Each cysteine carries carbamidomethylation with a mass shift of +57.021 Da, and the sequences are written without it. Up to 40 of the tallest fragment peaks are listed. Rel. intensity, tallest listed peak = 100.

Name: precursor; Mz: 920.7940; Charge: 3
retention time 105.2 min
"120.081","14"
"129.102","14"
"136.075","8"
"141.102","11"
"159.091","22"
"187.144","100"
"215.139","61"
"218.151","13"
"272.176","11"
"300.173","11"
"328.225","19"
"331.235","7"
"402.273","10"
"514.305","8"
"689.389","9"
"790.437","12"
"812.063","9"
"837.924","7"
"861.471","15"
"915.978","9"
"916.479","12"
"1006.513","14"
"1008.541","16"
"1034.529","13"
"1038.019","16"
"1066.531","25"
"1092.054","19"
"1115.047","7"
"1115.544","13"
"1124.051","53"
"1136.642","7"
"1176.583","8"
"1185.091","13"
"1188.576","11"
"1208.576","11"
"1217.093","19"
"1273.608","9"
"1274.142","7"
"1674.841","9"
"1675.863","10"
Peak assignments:
  218.151 y2 +AK
  331.235 y3 +I
  402.273 y4 +A
  689.389 y7 +GTE
  790.437 y8 +T
  861.471 y9 +A
  1008.541 y10 +F
  1136.642 y11 +K
  1674.841 y15
  837.924 y15^2+
  915.978 y17^2+ +GV
  1038.019 y19^2+ +PM(ox)
  1066.531 y20^2+ +G
  1124.051 y21^2+ +N(deam)
  1217.093 y22^2+ +W
  1273.608 y23^2+ +I
  215.139 b2 +TI
  328.225 b3 +I
  514.305 b4 +W
  1115.544 b20^2+
  129.102 y1-H2O
  1034.529 y20-CH4SO^2+
  1115.047 y21-H2O^2+
  1208.576 y22-NH3^2+
  187.144 a2
  272.176 internal IW-CO
  300.173 internal IW
  120.081 imm. F
  159.091 imm. W
  916.479 y17^2+ isotope
Peptide: TIIWN(deam)GPM(ox)GVFEFDKFATGTEAIAK 98%
Modifications: deamidation on N5 and oxidation on M8; Calculated monoisotopic mass: 2759.3517 Da; Explained intensity: 83%; Cleavages seen: 16 of 24; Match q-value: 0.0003; From protein: Phosphoglycerate kinase (KIW84_010283, A0A9D5B9J8); Location: 391-415; Taxon: Pisum sativum; Measured neutral mass: 2759.360 Da; Residues the ladder does not order: T1-I2, P7-M8, G9-V10, F11-D14, G19-T20, A24-K25

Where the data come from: Origin (species): Lathyrus oleraceus. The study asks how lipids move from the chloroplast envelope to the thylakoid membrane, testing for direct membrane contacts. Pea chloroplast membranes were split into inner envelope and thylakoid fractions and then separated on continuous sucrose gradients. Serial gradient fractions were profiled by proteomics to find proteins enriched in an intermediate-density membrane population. Pea chloroplasts were lysed, and membranes were separated on discontinuous then continuous sucrose gradients. Fractions were TCA-precipitated, gel-loaded and digested in-gel with trypsin. Peptides were run by nano-LC-MS/MS on a CSH C18 column with an Orbitrap Eclipse and searched with Mascot. Proteins were digested with trypsin. The instrument was Orbitrap Eclipse.